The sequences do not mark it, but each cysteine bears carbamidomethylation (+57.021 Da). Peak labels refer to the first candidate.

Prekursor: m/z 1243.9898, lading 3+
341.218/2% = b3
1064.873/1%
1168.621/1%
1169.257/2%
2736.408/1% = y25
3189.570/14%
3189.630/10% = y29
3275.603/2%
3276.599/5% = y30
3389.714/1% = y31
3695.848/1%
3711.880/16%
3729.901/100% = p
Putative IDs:
#1 LLNLSPNNQNSTSHYNAGTWGIVQGQLRPLLAPR, probability 60%

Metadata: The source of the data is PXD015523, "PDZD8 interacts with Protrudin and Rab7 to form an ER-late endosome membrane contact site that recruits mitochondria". The sample derives from Homo sapiens. Sample details: strain: HCT116; material: cells; treatment: DSP crosslinking; extract: immunoprecipitation, on-bead tryptic digest. Protease: trypsin. The spectra were recorded on Q Exactive Plus. Fragment m/z values are singly charged equivalents where a charge could be assigned, and as recorded otherwise.